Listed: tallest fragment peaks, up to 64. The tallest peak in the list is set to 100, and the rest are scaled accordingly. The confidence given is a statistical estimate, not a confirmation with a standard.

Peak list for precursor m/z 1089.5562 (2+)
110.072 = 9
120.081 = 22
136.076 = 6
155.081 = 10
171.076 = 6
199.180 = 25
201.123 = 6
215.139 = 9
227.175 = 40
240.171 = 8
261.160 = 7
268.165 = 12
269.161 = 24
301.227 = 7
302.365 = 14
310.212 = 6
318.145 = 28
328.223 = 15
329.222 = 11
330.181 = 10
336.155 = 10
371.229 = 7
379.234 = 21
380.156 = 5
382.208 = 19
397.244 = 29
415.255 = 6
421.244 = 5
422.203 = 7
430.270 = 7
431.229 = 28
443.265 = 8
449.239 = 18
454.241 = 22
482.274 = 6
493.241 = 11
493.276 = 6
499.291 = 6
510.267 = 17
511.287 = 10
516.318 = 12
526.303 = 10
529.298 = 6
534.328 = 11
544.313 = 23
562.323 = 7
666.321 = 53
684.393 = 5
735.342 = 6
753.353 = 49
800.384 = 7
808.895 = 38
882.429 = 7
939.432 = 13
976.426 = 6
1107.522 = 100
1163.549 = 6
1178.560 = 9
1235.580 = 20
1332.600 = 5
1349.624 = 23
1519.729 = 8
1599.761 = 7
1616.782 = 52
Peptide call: LITSFPGINGAPAWSPDGQHL
Posterior probability: 0.99
PTMs: none | Chemical formula: C100H148N26O29 | Precursor mass error: +3.3 ppm | Share of listed intensity explained: 75% | Bond coverage: 14 of 20 | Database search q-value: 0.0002 | Species: Legionella pneumophila | Specificity: one end was not made by the enzyme
Identified fragments:
* 1107.522 = y_10
* 666.321 = y_6
* 1616.782 = y_16
* 753.353 = y_7
* 227.175 = b_2
* 808.895 = y_16^2
* 397.244 = b_4-H2O
* 318.145 = int. TSF-H2O
* 199.180 = a_2
* 269.161 = y_2
* 544.313 = b_5-H2O
* 1349.624 = y_13
* 120.081 = immonium F
* 454.241 = y_4
* 1235.580 = y_12
* 382.208 = int. PGIN
* 449.239 = int. ITSF
* 510.267 = int. PGINGA
* 328.223 = b_3
* 939.432 = y_8
* 268.165 = int. PGI
* 534.328 = a_5
* 155.081 = int. PG
* 336.155 = int. TSF
* 1178.560 = y_11
* 215.139 = int. IT
* 110.072 = immonium H
* 1519.729 = y_15
* 562.323 = b_5
* 882.429 = y_17^2
* 800.384 = y_16-NH3^2
* 1599.761 = y_16-NH3
* 415.255 = b_4
* 735.342 = y_7-H2O
* 310.212 = b_3-H2O
* 1332.600 = y_13-NH3

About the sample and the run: The sample is from Legionella pneumophila. Digestion enzyme: trypsin. Setup: Q Exactive, HCD.